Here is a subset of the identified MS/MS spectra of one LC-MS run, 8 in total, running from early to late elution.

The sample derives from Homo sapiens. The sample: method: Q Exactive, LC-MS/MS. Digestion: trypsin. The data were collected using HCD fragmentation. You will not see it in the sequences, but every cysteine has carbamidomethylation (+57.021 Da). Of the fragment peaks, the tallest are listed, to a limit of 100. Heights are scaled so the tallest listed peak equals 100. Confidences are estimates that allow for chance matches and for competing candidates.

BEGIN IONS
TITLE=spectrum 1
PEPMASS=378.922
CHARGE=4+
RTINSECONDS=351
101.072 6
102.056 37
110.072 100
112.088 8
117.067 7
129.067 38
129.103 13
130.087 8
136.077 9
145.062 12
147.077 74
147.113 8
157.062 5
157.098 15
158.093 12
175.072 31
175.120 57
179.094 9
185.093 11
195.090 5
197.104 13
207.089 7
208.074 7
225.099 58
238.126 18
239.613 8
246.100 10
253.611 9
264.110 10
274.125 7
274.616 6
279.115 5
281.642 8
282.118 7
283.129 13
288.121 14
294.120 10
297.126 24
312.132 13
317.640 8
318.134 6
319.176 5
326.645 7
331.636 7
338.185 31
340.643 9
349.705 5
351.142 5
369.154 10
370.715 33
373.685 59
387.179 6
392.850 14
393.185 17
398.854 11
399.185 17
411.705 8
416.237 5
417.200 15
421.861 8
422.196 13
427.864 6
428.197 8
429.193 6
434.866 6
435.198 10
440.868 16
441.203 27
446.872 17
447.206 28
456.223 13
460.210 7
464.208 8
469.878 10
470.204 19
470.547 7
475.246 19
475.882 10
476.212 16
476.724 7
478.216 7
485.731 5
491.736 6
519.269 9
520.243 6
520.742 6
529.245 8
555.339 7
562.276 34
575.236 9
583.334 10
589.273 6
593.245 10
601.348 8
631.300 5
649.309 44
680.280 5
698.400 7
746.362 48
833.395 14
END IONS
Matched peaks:
m/z 175.120: y1
m/z 338.185: y2
m/z 475.246: y3
m/z 238.126: y3²⁺
m/z 562.276: y4
m/z 281.642: y4²⁺
m/z 649.309: y5
m/z 746.362: y6
m/z 373.685: y6²⁺
m/z 833.395: y7
m/z 417.200: y7²⁺
m/z 485.731: y8²⁺
m/z 529.245: y9²⁺
m/z 398.854: y10³⁺
m/z 427.864: y11³⁺
m/z 446.872: y12³⁺
m/z 475.882: y13³⁺
m/z 175.072: b2
m/z 680.280: b7
m/z 340.643: b7²⁺
m/z 158.093: y1-NH3
m/z 631.300: y5-H2O
m/z 476.724: y8-H2O²⁺
m/z 520.243: y9-H2O²⁺
m/z 157.062: b2-H2O
m/z 331.636: b7-H2O²⁺
m/z 147.077: a2
m/z 117.067: int. SG-CO
m/z 145.062: int. SG
m/z 157.098: int. SP-CO
m/z 185.093: int. SP
m/z 197.104: int. SH-CO
m/z 207.089: int. SH-H2O
m/z 225.099: int. SH
m/z 294.120: int. SHS-H2O
m/z 312.132: int. SHS
m/z 369.154: int. SGSH
m/z 110.072: imm. H
m/z 112.088: imm. R-NH3
m/z 136.077: imm. Y
m/z 399.185: y10³⁺+i
m/z 428.197: y11³⁺+i
m/z 447.206: y12³⁺+i
m/z 520.742: y9-H2O²⁺+i
Peptide call: SSGSHSHSPSSHYR
Posterior probability: 0.99
Modifications: none
Share of listed intensity explained: 60%
Bond coverage: 13 of 13

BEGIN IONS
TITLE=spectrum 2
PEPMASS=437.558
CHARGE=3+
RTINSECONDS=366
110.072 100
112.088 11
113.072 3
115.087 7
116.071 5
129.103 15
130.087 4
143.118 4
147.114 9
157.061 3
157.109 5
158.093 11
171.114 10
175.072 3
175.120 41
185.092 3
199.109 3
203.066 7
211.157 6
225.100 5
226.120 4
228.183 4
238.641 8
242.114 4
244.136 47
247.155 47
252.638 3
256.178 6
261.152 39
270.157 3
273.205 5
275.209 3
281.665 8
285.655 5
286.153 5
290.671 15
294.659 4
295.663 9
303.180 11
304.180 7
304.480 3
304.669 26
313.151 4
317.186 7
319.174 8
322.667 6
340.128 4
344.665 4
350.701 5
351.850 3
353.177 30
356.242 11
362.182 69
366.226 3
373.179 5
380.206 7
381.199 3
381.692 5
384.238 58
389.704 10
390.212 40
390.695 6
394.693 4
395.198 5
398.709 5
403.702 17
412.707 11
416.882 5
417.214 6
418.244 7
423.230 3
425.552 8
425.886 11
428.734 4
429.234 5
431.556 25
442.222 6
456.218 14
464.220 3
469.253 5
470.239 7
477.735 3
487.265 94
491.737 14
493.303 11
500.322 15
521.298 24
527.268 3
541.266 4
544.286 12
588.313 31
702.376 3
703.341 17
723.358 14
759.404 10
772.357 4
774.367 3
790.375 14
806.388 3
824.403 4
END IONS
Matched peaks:
m/z 175.120: y1
m/z 303.180: y3
m/z 390.212: y4
m/z 487.265: y5
m/z 244.136: y5²⁺
m/z 588.313: y6
m/z 294.659: y6²⁺
m/z 703.341: y7
m/z 790.375: y8
m/z 464.220: y9²⁺
m/z 256.178: b2
m/z 384.238: b3
m/z 521.298: b4
m/z 261.152: b4²⁺
m/z 304.669: b5²⁺
m/z 723.358: b6
m/z 362.182: b6²⁺
m/z 824.403: b7
m/z 412.707: b7²⁺
m/z 157.109: y1-H2O
m/z 158.093: y1-NH3
m/z 286.153: y3-NH3
m/z 469.253: y5-H2O
m/z 470.239: y5-NH3
m/z 285.655: y6-H2O²⁺
m/z 772.357: y8-H2O
m/z 366.226: b3-H2O
m/z 252.638: b4-NH3²⁺
m/z 295.663: b5-H2O²⁺
m/z 353.177: b6-H2O²⁺
m/z 806.388: b7-H2O
m/z 403.702: b7-H2O²⁺
m/z 228.183: a2
m/z 356.242: a3
m/z 493.303: a4
m/z 431.556: prec-H2O³⁺
m/z 171.114: int. TP-CO
m/z 175.072: int. SD-CO
m/z 185.092: int. PS
m/z 199.109: int. TP
m/z 203.066: int. SD
m/z 225.100: int. HS
m/z 242.114: int. PSG
m/z 313.151: int. PSGA
m/z 340.128: int. HSD
m/z 110.072: imm. H
m/z 112.088: imm. R-NH3
Peptide call: RVQHSDTPSGAR
Posterior probability: 0.99
Modifications: none
Share of listed intensity explained: 70%
Bond coverage: 9 of 11

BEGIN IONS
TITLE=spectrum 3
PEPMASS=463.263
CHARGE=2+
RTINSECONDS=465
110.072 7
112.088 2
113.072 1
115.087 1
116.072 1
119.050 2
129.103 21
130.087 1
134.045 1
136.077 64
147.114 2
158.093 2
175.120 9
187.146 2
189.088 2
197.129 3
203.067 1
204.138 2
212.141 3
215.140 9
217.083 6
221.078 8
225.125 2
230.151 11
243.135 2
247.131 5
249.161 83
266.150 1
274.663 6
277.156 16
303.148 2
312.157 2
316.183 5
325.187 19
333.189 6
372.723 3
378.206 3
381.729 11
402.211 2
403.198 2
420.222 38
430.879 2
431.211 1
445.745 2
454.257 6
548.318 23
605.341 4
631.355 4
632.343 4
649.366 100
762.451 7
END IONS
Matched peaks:
m/z 175.120: y1
m/z 333.189: y3
m/z 420.222: y4
m/z 548.318: y5
m/z 274.663: y5²⁺
m/z 649.366: y6
m/z 325.187: y6²⁺
m/z 762.451: y7
m/z 381.729: y7²⁺
m/z 277.156: b2
m/z 378.206: b3
m/z 158.093: y1-NH3
m/z 402.211: y4-H2O
m/z 403.198: y4-NH3
m/z 266.150: y5-NH3²⁺
m/z 631.355: y6-H2O
m/z 316.183: y6-H2O²⁺
m/z 372.723: y7-H2O²⁺
m/z 632.343: b6-H2O
m/z 249.161: a2
m/z 454.257: prec-H2O²⁺
m/z 187.146: int. IT-CO
m/z 197.129: int. IT-H2O
m/z 212.141: int. TK-H2O
m/z 215.140: int. IT
m/z 230.151: int. TK
m/z 112.088: imm. R-NH3
m/z 136.077: imm. Y
Peptide call: YITKSGTR
Posterior probability: 0.99
Modifications: none
Share of listed intensity explained: 85%
Bond coverage: 6 of 7

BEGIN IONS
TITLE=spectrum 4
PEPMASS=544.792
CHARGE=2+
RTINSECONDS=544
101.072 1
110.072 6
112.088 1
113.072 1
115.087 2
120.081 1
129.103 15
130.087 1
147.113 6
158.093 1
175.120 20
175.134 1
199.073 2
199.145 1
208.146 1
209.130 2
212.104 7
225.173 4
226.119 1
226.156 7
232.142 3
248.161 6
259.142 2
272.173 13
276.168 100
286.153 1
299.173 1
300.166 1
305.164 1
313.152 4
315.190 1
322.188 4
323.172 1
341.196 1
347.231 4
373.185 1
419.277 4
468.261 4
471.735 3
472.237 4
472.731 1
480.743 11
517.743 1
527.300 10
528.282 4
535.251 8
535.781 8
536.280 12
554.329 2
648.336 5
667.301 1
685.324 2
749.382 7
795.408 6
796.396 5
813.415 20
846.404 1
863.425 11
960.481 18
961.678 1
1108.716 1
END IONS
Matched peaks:
m/z 175.120: y1
m/z 276.168: y2
m/z 535.251: y5
m/z 648.336: y6
m/z 749.382: y7
m/z 863.425: y8
m/z 960.481: y9
m/z 480.743: y9²⁺
m/z 226.156: b2
m/z 554.329: b5
m/z 813.415: b8
m/z 158.093: y1-NH3
m/z 259.142: y2-NH3
m/z 373.185: y3-H2O
m/z 846.404: y8-NH3
m/z 471.735: y9-H2O²⁺
m/z 208.146: b2-H2O
m/z 209.130: b2-NH3
m/z 322.188: b3-H2O
m/z 323.172: b3-NH3
m/z 795.408: b8-H2O
m/z 796.396: b8-NH3
m/z 535.781: prec-H2O²⁺
m/z 536.280: prec-NH3²⁺
m/z 212.104: int. PN
m/z 313.152: int. PNT
m/z 112.088: imm. R-NH3
Peptide call: KPNTLGSN[+0.9840]TR
Posterior probability: 0.99
Modifications: deamidation on N8
Share of listed intensity explained: 71%
Bond coverage: 7 of 9

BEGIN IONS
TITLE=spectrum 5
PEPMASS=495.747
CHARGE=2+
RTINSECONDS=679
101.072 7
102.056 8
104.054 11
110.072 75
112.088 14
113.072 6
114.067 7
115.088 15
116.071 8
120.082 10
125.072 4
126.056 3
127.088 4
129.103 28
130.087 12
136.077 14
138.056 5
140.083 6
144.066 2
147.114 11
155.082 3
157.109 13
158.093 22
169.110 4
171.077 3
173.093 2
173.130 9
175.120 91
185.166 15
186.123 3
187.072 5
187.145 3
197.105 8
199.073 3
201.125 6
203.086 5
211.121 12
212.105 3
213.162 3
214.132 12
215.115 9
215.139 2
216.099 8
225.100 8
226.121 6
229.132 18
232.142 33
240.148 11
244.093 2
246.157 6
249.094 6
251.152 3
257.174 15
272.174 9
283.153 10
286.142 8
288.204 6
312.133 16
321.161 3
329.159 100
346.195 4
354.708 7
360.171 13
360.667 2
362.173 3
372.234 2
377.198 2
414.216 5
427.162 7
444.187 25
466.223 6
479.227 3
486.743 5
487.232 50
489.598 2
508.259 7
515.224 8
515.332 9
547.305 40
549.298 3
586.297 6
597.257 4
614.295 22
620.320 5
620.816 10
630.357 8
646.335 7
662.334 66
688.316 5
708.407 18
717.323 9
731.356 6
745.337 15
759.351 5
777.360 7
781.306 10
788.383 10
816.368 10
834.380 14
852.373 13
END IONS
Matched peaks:
m/z 175.120: y1
m/z 246.157: y2
m/z 377.198: y3
m/z 547.305: y5
m/z 662.334: y6
m/z 777.360: y7
m/z 834.380: y8
m/z 214.132: b2
m/z 329.159: b3
m/z 444.187: b4
m/z 515.224: b5
m/z 614.295: b6
m/z 745.337: b7
m/z 816.368: b8
m/z 157.109: y1-H2O
m/z 158.093: y1-NH3
m/z 229.132: y2-NH3
m/z 360.171: y3-NH3
m/z 759.351: y7-H2O
m/z 197.105: b2-NH3
m/z 312.133: b3-NH3
m/z 427.162: b4-NH3
m/z 586.297: a6
m/z 486.743: prec-H2O²⁺
m/z 487.232: prec-NH3²⁺
m/z 187.072: int. DA
m/z 203.086: int. MA
m/z 286.142: int. DAV
m/z 104.054: imm. M
m/z 112.088: imm. R-NH3
Peptide call: RGN[+0.9840]DAVMAR
Posterior probability: 0.99
Modifications: deamidation on N3
Share of listed intensity explained: 52%
Bond coverage: 8 of 8

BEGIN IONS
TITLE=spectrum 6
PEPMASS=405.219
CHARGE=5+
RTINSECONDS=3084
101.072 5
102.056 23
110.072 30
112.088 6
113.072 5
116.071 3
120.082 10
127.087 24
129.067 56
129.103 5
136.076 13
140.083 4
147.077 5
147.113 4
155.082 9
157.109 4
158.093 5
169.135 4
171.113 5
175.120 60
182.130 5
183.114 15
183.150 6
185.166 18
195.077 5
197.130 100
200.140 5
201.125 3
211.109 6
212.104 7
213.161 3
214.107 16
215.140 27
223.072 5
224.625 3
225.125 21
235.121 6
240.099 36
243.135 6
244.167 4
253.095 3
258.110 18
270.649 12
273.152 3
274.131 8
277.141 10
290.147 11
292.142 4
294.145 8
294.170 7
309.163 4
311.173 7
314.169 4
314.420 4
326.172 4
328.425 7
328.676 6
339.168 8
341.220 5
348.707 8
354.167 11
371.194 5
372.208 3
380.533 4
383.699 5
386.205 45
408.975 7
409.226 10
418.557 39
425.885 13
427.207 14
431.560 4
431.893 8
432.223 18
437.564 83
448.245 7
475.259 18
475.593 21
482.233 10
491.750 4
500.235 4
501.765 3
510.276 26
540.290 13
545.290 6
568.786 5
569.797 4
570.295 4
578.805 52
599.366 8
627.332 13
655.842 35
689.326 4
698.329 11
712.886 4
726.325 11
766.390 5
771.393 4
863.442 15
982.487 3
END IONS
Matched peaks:
m/z 175.120: y1
m/z 290.147: y2
m/z 427.207: y3
m/z 214.107: y3²⁺
m/z 540.290: y4
m/z 270.649: y4²⁺
m/z 766.390: y6
m/z 383.699: y6²⁺
m/z 863.442: y7
m/z 432.223: y7²⁺
m/z 510.276: y8²⁺
m/z 578.805: y9²⁺
m/z 386.205: y9³⁺
m/z 627.332: y10²⁺
m/z 418.557: y10³⁺
m/z 655.842: y11²⁺
m/z 437.564: y11³⁺
m/z 475.259: y12³⁺
m/z 243.135: b2
m/z 500.235: b4
m/z 157.109: y1-H2O
m/z 158.093: y1-NH3
m/z 501.765: y8-NH3²⁺
m/z 569.797: y9-H2O²⁺
m/z 570.295: y9-NH3²⁺
m/z 225.125: b2-H2O
m/z 354.167: b3-H2O
m/z 102.056: a1
m/z 215.140: a2
m/z 127.087: int. GP-CO
m/z 155.082: int. GP
m/z 171.113: int. IG
m/z 185.166: int. VI-CO
m/z 213.161: int. VI
m/z 235.121: int. PH
m/z 240.099: int. EQ-H2O
m/z 253.095: int. HD
m/z 258.110: int. EQ
m/z 292.142: int. GPH
m/z 294.170: int. HR
m/z 341.220: int. QVI
m/z 371.194: int. IEQ
m/z 448.245: int. GPHR
m/z 689.326: int. PPELHD
m/z 101.072: imm. Q
m/z 110.072: imm. H
m/z 112.088: imm. R-NH3
m/z 475.593: y12³⁺+i
Peptide call: EIEQVIGPHRPPELHDR
Posterior probability: 0.99
Modifications: none
Share of listed intensity explained: 63%
Bond coverage: 13 of 16

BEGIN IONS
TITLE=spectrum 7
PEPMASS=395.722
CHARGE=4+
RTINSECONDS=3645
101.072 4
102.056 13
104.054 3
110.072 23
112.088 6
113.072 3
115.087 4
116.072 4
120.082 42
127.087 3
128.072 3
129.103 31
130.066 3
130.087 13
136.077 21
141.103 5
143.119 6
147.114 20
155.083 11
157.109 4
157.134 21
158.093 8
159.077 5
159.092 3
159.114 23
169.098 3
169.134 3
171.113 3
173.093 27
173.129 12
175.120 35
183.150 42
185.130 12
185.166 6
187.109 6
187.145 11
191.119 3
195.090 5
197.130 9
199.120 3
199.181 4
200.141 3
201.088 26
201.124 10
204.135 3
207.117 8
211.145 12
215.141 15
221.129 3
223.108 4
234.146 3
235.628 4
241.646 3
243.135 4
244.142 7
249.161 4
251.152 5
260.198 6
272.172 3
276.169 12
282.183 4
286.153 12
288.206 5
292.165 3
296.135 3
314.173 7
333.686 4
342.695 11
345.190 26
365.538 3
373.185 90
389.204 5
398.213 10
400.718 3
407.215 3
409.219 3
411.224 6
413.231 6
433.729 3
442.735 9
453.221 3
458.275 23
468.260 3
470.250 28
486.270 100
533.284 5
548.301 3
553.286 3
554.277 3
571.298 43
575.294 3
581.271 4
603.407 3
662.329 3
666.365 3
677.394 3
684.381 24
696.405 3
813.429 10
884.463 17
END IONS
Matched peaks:
m/z 175.120: y1
m/z 276.169: y2
m/z 413.231: y3
m/z 207.117: y3²⁺
m/z 470.250: y4
m/z 235.628: y4²⁺
m/z 571.298: y5
m/z 286.153: y5²⁺
m/z 684.381: y6
m/z 342.695: y6²⁺
m/z 813.429: y7
m/z 407.215: y7²⁺
m/z 884.463: y8
m/z 442.735: y8²⁺
m/z 365.538: y10³⁺
m/z 244.142: b2
m/z 373.185: b3
m/z 486.270: b4
m/z 292.165: b5²⁺
m/z 696.405: b6
m/z 157.109: y1-H2O
m/z 158.093: y1-NH3
m/z 453.221: y4-NH3
m/z 553.286: y5-H2O
m/z 554.277: y5-NH3
m/z 666.365: y6-H2O
m/z 333.686: y6-H2O²⁺
m/z 398.213: y7-H2O²⁺
m/z 433.729: y8-H2O²⁺
m/z 468.260: b4-H2O
m/z 345.190: a3
m/z 458.275: a4
m/z 157.134: int. IA-CO
m/z 159.077: int. TG
m/z 173.093: int. AE-CO
m/z 183.150: int. LP-CO
m/z 185.130: int. IA
m/z 187.145: int. LT-CO
m/z 195.090: int. GH
m/z 197.130: int. LT-H2O
m/z 201.088: int. AE
m/z 211.145: int. LP
m/z 215.141: int. LT
m/z 243.135: int. EL
m/z 282.183: int. PIA
m/z 296.135: int. TGH
m/z 314.173: int. IAE
m/z 409.219: int. LTGH
m/z 411.224: int. PIAE
m/z 102.056: imm. E
m/z 110.072: imm. H
m/z 112.088: imm. R-NH3
Peptide call: RSELPIAELTGHTR
Posterior probability: 0.99
Modifications: none
Share of listed intensity explained: 70%
Bond coverage: 12 of 13

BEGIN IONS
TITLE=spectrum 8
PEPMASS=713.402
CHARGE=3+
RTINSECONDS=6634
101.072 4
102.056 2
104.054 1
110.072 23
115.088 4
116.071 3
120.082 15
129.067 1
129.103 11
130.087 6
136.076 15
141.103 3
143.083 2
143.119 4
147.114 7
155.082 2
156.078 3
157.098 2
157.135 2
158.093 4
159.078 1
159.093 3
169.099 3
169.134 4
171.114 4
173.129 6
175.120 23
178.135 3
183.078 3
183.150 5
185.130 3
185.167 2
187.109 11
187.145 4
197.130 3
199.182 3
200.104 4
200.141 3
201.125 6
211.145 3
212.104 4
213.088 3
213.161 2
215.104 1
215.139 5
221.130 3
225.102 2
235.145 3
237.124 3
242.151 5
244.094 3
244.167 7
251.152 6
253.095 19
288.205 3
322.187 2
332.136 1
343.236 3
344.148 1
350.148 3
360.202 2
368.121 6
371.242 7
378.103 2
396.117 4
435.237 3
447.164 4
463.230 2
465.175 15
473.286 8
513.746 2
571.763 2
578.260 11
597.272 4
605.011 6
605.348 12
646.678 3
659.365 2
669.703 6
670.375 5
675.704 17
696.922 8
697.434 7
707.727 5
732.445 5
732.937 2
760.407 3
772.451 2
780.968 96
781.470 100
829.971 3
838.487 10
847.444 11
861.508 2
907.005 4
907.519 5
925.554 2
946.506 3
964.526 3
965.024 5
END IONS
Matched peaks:
m/z 175.120: y1
m/z 371.242: y3
m/z 696.922: y12²⁺
m/z 732.445: y13²⁺
m/z 780.968: y14²⁺
m/z 838.487: y15²⁺
m/z 907.005: y16²⁺
m/z 605.011: y16³⁺
m/z 964.526: y17²⁺
m/z 675.704: y18³⁺
m/z 211.145: b2
m/z 463.230: b4
m/z 578.260: b5
m/z 158.093: y1-NH3
m/z 772.451: y14-NH3²⁺
m/z 829.971: y15-NH3²⁺
m/z 183.150: a2
m/z 435.237: a4
m/z 707.727: prec-NH3³⁺
m/z 350.148: int. PDH
m/z 368.121: int. DHD
m/z 465.175: int. PDHD
m/z 102.056: imm. E
m/z 110.072: imm. H
m/z 605.348: y16³⁺+i
m/z 781.470: y14²⁺+i
m/z 965.024: y17²⁺+i
Peptide call: IPDHDPAPNVTVLLREPVR
Posterior probability: 0.90
Modifications: none
Share of listed intensity explained: 56%
Bond coverage: 9 of 18